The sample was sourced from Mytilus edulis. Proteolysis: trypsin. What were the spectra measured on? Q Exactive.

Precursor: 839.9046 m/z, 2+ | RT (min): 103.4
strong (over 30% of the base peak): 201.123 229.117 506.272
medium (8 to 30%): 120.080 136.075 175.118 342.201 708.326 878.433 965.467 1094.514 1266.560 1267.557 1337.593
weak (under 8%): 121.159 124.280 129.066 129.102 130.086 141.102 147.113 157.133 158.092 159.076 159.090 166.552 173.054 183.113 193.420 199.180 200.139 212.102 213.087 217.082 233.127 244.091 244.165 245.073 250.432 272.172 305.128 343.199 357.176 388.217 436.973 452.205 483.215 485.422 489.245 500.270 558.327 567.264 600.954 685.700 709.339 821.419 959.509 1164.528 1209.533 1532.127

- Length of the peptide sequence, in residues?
  Residues: 16.

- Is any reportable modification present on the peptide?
  No, nothing to report.

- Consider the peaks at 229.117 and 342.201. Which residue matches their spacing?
  The peaks are 113.084 apart, matching leucine or isoleucine (L/I) with residue mass 113.084.

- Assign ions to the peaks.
  175.118 (y1), 506.272 (y4), 708.326 (y6), 821.419 (y7), 878.433 (y8), 965.467 (y9), 1094.514 (y10), 1209.533 (y11), 1266.560 (y12), 1337.593 (y13), 229.117 (b2), 342.201 (b3), 158.092 (y1-NH3), 489.245 (y4-NH3), 201.123 (a2), 129.066 (int(AG)), 173.054 (int(GD)), 213.087 (int(DP)), 217.082 (int(ES)), 244.091 (int(AGD)), 357.176 (int(LAGD)), 136.075 (imm. Y), 1267.557 (y12 13C)

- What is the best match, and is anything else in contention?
  DLLAGDESGLSDPYAR, probability 90%

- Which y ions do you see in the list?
  y1, y4, y6, y7, y8, y9, y10, y11, y12 and y13.

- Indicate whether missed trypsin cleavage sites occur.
  Zero.